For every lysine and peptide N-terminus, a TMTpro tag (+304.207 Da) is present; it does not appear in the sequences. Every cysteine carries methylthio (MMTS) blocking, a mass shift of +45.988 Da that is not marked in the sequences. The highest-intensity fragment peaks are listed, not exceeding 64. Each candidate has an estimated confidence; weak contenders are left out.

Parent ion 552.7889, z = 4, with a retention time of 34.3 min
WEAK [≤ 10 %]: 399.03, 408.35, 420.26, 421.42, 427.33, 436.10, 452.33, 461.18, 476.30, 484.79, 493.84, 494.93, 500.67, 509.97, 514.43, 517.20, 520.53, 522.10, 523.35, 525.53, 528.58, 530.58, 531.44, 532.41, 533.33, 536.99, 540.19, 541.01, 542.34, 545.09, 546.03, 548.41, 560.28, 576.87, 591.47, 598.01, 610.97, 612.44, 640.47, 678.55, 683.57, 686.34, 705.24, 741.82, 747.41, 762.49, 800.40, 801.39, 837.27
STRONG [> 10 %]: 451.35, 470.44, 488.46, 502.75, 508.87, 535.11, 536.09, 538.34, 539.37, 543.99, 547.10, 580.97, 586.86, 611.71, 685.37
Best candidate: DRHESVGHGEDFSK
Confidence: 99%
Modifications: only the fixed ones
Elemental formula: C82[13C]14H148N24[15N]4O31
Monoisotopic mass: 2207.1216 Da
Precursor error: +2.2 ppm
Share of listed intensity explained: 47%
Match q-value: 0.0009
Protein match: Mediator of RNA polymerase II transcription subunit 1 (MED1, Q15648)
Order not shown by the fragments: R2-H8, G9-E10
Matched peaks:
b1	420.26
y1	451.35
y1 13C	452.33
b10+++	470.44
b11+++	508.87
y2	538.34
y2 13C	539.37
b13+++	586.86
b8++	611.71
y3	685.37
y3 13C	686.34
b11++	762.49
y4	800.40
y4 13C	801.39

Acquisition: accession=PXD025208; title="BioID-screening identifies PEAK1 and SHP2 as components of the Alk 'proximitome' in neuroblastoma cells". This one is from Homo sapiens. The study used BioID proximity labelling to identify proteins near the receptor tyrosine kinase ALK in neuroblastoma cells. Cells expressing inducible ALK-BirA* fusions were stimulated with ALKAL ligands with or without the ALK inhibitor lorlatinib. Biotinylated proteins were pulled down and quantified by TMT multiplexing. The sample: strain: neuroblastoma cell line expressing inducible ALK-BirA*; material: cells; extract: streptavidin pull-down of biotinylated proteins. Protein cleavage by trypsin. MS/MS on Orbitrap Fusion Lumos, fragmentation by CID. Low-resolution MS/MS; allow 0.5 m/z on fragment masses.